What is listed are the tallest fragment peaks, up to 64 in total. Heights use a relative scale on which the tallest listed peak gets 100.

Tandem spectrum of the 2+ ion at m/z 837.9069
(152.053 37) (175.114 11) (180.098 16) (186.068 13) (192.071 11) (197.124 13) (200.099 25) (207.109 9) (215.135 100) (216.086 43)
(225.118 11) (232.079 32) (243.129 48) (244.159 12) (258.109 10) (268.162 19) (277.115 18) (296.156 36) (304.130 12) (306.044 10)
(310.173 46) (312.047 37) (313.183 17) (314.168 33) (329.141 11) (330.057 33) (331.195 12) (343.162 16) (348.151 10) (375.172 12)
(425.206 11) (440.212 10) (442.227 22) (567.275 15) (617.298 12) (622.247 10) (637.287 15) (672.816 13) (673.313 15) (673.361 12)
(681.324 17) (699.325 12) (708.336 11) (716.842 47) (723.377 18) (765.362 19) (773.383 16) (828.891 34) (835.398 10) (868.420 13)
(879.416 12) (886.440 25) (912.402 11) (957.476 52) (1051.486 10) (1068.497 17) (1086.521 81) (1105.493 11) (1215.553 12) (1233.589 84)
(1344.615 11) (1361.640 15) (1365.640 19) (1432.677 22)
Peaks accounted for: 215.14 (a2), 225.12 (b2-H2O), 243.13 (b2), 258.11 (internal GEA), 277.12 (internal FE), 296.16 (b3-H2O), 310.17 (y2), 313.18 (internal LAQ), 314.17 (b3), 348.15 (internal FEA), 425.21 (b4-NH3), 442.23 (b4), 567.28 (y5), 617.30 (y10++), 672.82 (y11-NH3++), 673.31 (y11-NH3++ iso1), 681.32 (y11++), 708.34 (y12-NH3++), 716.84 (y12++), 723.38 (y6), 773.38 (y13++), 828.89 (precursor-H2O++), 868.42 (y7-H2O), 886.44 (y7), 957.48 (y8), 1068.50 (y9-H2O), 1086.52 (y9), 1233.59 (y10), 1344.62 (y11-NH3), 1361.64 (y11), 1365.64 (b12), 1432.68 (y12)
Candidate: ELAQFEAYRGEAYK, probability 0.99
Calculated monoisotopic mass: 1673.8049 Da
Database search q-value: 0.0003
Source protein: Internal virion protein (gp36, A9J7C3)
Location: 748-761
Taxon: Pseudomonas phage
Measured neutral mass: 1673.799 Da

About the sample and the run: organism=Pseudomonas phage LUZ19. The peptides come from proteins digested with trypsin. Tandem mass spectra were obtained on impact II.